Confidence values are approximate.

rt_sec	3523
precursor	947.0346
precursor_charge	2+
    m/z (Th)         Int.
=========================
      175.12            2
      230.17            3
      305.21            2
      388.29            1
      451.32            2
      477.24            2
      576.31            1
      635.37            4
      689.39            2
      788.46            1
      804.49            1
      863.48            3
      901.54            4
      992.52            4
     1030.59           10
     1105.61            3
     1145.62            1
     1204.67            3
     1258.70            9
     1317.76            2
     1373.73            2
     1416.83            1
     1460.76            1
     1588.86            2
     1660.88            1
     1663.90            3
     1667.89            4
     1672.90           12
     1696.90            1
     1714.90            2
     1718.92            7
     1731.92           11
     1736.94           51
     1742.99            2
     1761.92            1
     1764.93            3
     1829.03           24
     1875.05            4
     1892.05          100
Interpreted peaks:
y1 +R 175.12
y5 477.24
y6 +V 576.31
y7 +L 689.39
y8 +V 788.46
y9 +I 901.54
y10 +E 1030.59
y11 +D 1145.62
y12 +I 1258.70
y13 +D 1373.73
y14 +S 1460.76
b3 +K[+304.2071]SD 635.37
b5 +ID 863.48
b6 +E 992.52
b7 +I 1105.61
b8 +V 1204.67
b9 +L 1317.76
b10 +V 1416.83
cleaved tag 305.21
Candidate: K[+304.2071]SDIDEIVLVGGSTR (70%); [+304.2071]-KSDIDEIVLVGGSTR (30%)
Organism: Rattus norvegicus
Measured neutral mass: 1892.055 Da

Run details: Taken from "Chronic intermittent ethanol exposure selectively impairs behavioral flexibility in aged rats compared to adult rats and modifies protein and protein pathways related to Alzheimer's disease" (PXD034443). The material is from Rattus norvegicus. The digest was prepared with trypsin. Instrument of acquisition: Q Exactive HF.